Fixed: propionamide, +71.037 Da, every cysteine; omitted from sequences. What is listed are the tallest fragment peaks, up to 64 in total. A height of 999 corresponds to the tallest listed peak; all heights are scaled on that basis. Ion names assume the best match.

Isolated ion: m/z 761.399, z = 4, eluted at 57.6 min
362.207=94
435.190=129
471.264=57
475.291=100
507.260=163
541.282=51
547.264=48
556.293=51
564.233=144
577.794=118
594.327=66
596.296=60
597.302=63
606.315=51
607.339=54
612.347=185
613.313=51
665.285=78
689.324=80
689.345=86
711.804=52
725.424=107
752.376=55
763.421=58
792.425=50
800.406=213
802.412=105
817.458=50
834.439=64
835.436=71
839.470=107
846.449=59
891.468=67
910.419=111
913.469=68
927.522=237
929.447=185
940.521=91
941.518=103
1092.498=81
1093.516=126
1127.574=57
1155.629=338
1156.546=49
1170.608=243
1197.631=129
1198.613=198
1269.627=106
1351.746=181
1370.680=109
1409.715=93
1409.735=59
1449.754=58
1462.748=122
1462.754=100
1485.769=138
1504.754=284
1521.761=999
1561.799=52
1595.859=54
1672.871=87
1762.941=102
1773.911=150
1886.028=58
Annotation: y4 (507.260); b17^3+ (594.327); y10^2+ (596.296); y7 (800.406); y22^3+ (834.439); y8 (929.447); y9 (1092.498); b11 (1156.546); b12 (1269.627); b13 (1370.680); y13 (1462.748); y15 (1672.871); b17-H2O (1762.941); y16 (1773.911)
Proposed peptides:
1) GADINAPDKHHITPLLSAVYEGHVSCVK	90%
Calculated monoisotopic mass: 3041.5393 Da
Backbone bonds with an ion: 11 of 27
Organism: Homo sapiens

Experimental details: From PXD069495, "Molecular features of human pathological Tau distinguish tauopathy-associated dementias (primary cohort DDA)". Sampled organism(s): Homo sapiens. Conditions of this sample: material: cerebral cortex; clinical group: Alzheimer disease; extract: sarkosyl-insoluble fraction. Proteins were digested with trypsin. Measured on timsTOF Pro.